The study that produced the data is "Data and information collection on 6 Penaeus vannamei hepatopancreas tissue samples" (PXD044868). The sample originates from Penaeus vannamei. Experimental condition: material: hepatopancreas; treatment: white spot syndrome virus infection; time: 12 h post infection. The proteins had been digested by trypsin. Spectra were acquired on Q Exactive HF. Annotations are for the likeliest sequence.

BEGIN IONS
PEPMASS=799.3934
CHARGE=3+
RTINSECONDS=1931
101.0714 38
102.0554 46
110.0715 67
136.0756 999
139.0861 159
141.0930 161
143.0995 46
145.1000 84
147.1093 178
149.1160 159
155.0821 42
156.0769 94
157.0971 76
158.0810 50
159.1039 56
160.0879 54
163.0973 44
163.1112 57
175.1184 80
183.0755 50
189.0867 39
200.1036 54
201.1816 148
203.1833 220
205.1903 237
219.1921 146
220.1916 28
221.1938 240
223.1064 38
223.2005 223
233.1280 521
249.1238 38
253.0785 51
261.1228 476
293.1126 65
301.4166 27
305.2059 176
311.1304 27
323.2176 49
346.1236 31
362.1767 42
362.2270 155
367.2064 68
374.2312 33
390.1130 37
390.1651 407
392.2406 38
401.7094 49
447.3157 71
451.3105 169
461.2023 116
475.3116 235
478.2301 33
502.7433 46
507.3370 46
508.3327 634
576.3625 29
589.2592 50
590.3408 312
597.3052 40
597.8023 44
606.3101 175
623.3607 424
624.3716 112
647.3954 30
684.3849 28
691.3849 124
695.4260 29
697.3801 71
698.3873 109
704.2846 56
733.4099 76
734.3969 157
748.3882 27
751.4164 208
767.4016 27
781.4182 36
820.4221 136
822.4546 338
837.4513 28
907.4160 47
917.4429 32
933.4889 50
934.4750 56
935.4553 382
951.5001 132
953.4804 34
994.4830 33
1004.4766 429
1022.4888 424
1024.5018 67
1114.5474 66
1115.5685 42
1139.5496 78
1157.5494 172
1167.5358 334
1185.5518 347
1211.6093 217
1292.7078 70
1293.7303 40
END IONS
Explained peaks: 451.3105 (y1); 508.3327 (y2); 623.3607 (y3); 751.4164 (y4); 822.4546 (y5); 951.5001 (y6); 1114.5474 (y7); 1211.6093 (y8); 606.3101 (y8^2+); 362.2270 (b1); 475.3116 (b2); 590.3408 (b3); 691.3849 (b4); 820.4221 (b5); 935.4553 (b6); 1022.4888 (b7); 1185.5518 (b8); 733.4099 (y4-18); 734.3969 (y4-17); 367.2064 (y4-18^2+); 933.4889 (y6-18); 934.4750 (y6-17); 597.3052 (y8-18^2+); 597.8023 (y8-17^2+); 917.4429 (b6-18); 1004.4766 (b7-18); 1167.5358 (b8-18); 447.3157 (a2); 994.4830 (a7); 1157.5494 (a8); 233.1280 (int YP-28); 261.1228 (int YP); 293.1126 (int YE); 346.1236 (int DTE); 390.1651 (int PYE); 461.2023 (int PYEA); 589.2592 (int PYEAQ); 704.2846 (int PYEAQD); 101.0714 (Imm-Q); 102.0554 (Imm-E); 136.0756 (Imm-Y)
Match: [+304.2054]-GIDTEDSYPYEAQDGK[+304.2054]
ID confidence: high, 99%
Mass error: -2.4 ppm
Explained intensity: 67%
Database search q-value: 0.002
Precursor neutral mass: 2395.158 Da
Stretches of unproven order: none